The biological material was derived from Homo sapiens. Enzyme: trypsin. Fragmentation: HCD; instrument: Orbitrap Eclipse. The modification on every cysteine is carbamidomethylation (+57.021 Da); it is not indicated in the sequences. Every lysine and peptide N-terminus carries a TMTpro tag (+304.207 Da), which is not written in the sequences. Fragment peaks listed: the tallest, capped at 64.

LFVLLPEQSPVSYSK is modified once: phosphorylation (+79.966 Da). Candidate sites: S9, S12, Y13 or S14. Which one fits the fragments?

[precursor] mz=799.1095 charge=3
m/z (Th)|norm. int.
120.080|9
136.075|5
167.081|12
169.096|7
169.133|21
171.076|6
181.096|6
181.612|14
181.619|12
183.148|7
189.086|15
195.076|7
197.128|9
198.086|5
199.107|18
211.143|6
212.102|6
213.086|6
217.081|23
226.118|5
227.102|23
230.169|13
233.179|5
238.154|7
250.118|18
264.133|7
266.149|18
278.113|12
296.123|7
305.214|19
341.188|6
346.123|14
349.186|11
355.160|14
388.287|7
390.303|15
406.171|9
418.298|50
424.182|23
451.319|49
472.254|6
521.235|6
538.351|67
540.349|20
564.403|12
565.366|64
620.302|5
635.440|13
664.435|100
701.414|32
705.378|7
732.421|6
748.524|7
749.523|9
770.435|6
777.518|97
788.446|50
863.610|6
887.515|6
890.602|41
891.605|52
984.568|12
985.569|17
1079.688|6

Ion(s) y4 at 788.446, y5 at 887.515 and y6 at 984.568: match for S9, no match for S12. S9, not Y13, is consistent with y3 at 701.414, y4 at 788.446 and y6 at 984.568. On the basis of y2 at 538.351, y3 at 701.414 and y4 at 788.446, the site that fits is S9, not S14. S9 bears the modification, and the peptide is LFVLLPEQS(ph)PVSYSK.

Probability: 0.99
Fragment assignments:
imm(F)	120.08
imm(Y)	136.08
internal PV-CO	169.13
internal LP-CO	183.15
internal PV	197.13
internal PE-CO	199.11
internal LP	211.14
internal PE	227.10
intact tag	305.21
internal PEQ	355.16
a1	390.30
b1	418.30
y1	451.32
y2	538.35
b2	565.37
b3	664.44
y3	701.41
a4	749.52
y4-H2O	770.44
b4	777.52
y4	788.45
y5	887.52
b5	890.60
y6	984.57